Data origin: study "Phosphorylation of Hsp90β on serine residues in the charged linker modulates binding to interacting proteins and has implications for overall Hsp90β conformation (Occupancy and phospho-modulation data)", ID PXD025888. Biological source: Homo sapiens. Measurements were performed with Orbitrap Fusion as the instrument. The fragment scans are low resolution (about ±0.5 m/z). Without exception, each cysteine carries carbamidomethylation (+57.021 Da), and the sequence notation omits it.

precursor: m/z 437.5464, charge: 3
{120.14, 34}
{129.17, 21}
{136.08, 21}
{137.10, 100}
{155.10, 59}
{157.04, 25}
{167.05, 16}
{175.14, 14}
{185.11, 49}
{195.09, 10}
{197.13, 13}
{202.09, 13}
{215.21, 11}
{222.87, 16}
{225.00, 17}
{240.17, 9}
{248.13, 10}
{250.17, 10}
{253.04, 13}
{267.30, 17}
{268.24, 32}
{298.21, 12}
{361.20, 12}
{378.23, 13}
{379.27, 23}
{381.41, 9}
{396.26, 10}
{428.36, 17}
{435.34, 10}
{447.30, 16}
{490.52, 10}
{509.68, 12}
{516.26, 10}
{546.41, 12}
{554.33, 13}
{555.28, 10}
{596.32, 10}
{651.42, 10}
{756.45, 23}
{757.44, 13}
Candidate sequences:
1. SNESHCSLQIK(+8) (99%)
Mods: a heavy SILAC label on K11
Formula: C46[13C]6H87N15[15N]2O20S
Monoisotopic mass: 1309.6176 Da
Error: -0.2 ppm
From protein: Cap-specific mRNA (nucleoside-2'-O-)-methyltransferase 1 (CMTR1, Q8N1G2)
Protein's organism: Homo sapiens
Order taken from the database: S1-N2, E3-S4, S7-L8
Identified fragments: 137.10 (y1-H2O), 155.10 (y1), 185.11 (b2-NH3), 202.09 (b2), 268.24 (y2), 396.26 (y3), 447.30 (y7²⁺), 596.32 (y5), 756.45 (y6), 757.44 (y6 isotope)